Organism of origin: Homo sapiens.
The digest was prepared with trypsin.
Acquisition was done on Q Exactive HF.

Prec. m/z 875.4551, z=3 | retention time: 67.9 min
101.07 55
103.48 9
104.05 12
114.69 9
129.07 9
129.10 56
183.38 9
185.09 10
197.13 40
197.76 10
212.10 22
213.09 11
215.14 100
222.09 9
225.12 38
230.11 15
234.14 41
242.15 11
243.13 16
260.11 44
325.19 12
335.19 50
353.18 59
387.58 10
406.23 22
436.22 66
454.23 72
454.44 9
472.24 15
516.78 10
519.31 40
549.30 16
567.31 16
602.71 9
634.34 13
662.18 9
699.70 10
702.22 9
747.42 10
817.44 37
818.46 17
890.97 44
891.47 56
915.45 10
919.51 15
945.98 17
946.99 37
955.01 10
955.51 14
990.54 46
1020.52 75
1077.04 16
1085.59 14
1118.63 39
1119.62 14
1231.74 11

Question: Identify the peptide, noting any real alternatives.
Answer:
1. EIQTLMQFGDTEIKATAIDIATSK [99%]

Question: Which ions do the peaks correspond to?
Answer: 215.14 (a2), 1020.52 (y19++), 454.23 (b4-H2O), 353.18 (b3-H2O), 891.47 (y17++ isotope), 129.10 (y1-H2O), 101.07 (immonium Q), 335.19 (y3), 990.54 (y10), 890.97 (y17++), 260.11 (int(MQ)), 234.14 (y2), 519.31 (y5), 1118.63 (y11), 225.12 (b2-H2O), 817.44 (y16++), 212.10 (int(QT-H2O)), 406.23 (y4), 818.46 (y8), 945.98 (y18-H2O++), 567.31 (b5-H2O), 243.13 (b2), 472.24 (b4), 919.51 (y9), 230.11 (int(QT)), 955.51 (y18++ isotope), 634.34 (y6), 104.05 (immonium M), 1231.74 (y12), 242.15 (int(IQ)), 747.42 (y7), 955.01 (y18++)